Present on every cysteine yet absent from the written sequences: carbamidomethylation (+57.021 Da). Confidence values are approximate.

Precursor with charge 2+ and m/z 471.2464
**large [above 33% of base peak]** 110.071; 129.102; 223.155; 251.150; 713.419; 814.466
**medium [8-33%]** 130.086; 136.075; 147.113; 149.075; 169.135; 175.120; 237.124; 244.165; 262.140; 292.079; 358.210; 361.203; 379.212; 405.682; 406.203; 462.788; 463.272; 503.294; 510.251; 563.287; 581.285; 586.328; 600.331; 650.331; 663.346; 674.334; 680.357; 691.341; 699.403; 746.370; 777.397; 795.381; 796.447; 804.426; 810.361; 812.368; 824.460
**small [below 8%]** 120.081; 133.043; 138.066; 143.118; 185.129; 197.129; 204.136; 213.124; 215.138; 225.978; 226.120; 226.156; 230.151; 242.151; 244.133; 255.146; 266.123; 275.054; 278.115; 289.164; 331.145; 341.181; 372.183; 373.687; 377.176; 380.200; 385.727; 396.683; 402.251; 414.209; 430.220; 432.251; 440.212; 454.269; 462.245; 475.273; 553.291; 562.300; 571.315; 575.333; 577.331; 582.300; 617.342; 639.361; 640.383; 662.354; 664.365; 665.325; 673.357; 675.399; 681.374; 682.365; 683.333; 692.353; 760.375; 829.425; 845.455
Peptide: HLQMAVDK
Posterior probability: 99%
Precursor mass error: -1.9 ppm; Intensity explained: 41%; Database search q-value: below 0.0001; Observed mass: 940.478 Da; Stretches of unproven order: none
Interpreted peaks:
ion	m/z
Imm-H	110.07
y1-H2O	129.10
y1-NH3	130.09
y1	147.11
a2	223.16
y2-H2O	244.13
b2	251.15
y2	262.14
int. QMA	331.15
y3	361.20
b3	379.21
y4	432.25
p-H2O^2	462.25
b4	510.25
a5	553.29
y5	563.29
b5	581.29
b6-H2O	662.35
b6	680.36
y6	691.34
b7	795.38
y7	804.43
Probable co-eluting peptide: KTLEINPK (2+), giving b2 230.15, y2 244.17, y3 358.21, y5 600.33, b6 699.40, y6 713.42, y7 814.47

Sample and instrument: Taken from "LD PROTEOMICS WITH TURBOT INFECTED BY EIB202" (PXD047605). This one is from Scophthalmus maximus. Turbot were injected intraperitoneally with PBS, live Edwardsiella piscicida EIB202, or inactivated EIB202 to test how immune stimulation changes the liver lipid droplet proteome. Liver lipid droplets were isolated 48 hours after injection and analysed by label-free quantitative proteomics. Conditions of this sample: material: liver lipid droplets; time: 48 hours post-injection; treatment: PBS injection (control). Proteins were proteolysed with trypsin. Setup: Q Exactive HF, HCD.